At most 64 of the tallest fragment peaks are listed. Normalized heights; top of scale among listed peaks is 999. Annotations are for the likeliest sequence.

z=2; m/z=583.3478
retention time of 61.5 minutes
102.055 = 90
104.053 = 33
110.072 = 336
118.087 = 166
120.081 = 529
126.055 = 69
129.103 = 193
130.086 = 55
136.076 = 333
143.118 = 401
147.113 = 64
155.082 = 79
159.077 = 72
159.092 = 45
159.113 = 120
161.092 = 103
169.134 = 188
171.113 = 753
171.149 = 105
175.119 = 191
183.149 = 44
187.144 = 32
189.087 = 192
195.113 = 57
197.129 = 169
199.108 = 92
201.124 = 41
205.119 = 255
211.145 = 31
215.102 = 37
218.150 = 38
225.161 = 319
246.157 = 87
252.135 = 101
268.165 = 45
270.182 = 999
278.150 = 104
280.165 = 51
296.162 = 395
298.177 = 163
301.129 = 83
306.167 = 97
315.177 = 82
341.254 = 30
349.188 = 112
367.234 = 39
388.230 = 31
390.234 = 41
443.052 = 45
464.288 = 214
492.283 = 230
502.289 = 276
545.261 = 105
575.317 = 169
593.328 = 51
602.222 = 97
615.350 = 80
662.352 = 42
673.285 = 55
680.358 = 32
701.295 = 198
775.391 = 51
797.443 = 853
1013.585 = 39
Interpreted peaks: {"118.087": "y1", "205.119": "y2", "306.167": "y3", "502.289": "y5", "797.443": "y8", "171.113": "b2", "270.182": "b3", "143.118": "a2", "278.150": "internal PPT-H2O", "280.165": "internal TPV-H2O", "296.162": "internal PPT", "298.177": "internal TPV", "492.283": "internal PPTPV", "593.328": "internal PPTPVT"}
Matches:
1. GLVVPPTPVTSV, probability 99%
Modifications: none; Formula: C54H92N12O16; Calculated monoisotopic mass: 1164.6754 Da; Bonds covered: 7 of 11; Observed mass: 1164.681 Da; Stretches of unproven order: G1-L2, P5-T7, P8-V9

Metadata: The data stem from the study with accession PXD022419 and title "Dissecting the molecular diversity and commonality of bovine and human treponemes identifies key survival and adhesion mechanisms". Experimental condition: material: cell pellet. Digestion protease: trypsin. MS instrument: Q Exactive.